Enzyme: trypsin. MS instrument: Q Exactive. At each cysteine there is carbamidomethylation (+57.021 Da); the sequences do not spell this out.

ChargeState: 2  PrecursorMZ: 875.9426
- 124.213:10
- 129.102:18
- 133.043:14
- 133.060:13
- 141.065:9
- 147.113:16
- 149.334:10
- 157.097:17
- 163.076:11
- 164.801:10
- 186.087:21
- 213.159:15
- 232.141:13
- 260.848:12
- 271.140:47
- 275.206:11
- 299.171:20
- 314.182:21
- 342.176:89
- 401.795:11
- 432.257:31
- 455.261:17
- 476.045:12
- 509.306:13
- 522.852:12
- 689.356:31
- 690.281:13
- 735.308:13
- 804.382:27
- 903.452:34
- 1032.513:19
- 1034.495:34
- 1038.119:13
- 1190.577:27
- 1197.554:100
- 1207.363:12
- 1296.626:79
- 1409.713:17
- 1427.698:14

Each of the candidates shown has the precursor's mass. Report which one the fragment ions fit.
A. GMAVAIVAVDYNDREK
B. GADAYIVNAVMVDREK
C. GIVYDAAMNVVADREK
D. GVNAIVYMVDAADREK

Candidate D: GVNAIVYMVDAADREK.

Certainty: very strong, 99%
Peak assignments: 1197.554 y10, 342.176 b4, 1296.626 y11, 271.140 b3, 1034.495 y9, 903.452 y8, 432.257 y3, 689.356 y6, 804.382 y7, 314.182 a4, 186.087 internal NA, 299.171 internal NAI, 129.102 a2, 1409.713 y12, 455.261 b5, 157.097 b2, 147.113 y1, 213.159 internal IV